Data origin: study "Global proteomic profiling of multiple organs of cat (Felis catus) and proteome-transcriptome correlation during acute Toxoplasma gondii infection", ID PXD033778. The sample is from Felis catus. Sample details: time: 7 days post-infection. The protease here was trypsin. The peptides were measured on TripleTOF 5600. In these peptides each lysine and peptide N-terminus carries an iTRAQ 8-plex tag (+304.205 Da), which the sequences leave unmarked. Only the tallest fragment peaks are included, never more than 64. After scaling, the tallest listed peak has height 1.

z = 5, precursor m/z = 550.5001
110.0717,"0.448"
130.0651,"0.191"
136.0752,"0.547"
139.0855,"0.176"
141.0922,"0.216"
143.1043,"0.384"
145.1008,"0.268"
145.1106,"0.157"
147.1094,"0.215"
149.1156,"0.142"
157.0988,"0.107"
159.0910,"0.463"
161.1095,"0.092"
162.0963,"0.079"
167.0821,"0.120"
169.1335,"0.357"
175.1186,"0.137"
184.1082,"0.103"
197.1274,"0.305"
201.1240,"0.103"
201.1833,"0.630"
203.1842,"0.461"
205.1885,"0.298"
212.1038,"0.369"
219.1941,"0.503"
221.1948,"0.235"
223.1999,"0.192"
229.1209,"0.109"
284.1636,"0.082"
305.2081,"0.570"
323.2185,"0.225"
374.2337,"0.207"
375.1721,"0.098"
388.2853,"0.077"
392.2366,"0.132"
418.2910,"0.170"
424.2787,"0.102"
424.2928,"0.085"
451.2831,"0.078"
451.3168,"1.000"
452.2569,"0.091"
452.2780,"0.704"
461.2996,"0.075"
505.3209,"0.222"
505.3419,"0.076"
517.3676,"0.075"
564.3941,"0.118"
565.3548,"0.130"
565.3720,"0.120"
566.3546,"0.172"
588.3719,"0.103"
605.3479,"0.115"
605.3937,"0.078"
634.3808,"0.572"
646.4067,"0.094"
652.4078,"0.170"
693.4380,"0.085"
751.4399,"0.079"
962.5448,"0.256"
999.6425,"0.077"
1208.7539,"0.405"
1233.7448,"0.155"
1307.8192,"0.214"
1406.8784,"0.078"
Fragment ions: Imm-H at 110.07, Imm-Y at 136.08, a1 at 424.29, y1 at 451.32, b1 at 452.28, b2 at 565.37, y2 at 588.37, b3-H2O at 634.38, b3 at 652.41, y3 at 751.44, y5 at 962.54
Proposed peptide: FLSPVVPNYDNVHPNYHK
Reliability: 90%
Chemical formula: C114[13C]14H190N32[15N]2O33
Error: -0.1 ppm
Matched intensity: 28%
Cleavages seen: 7 of 17
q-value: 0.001
Protein match: Eukaryotic translation initiation factor 3 subunit L (EIF3L, A0ABI8A5A2)
Protein's organism: Felis catus
Order not fixed by the main ion series: P4-H13, P14-N15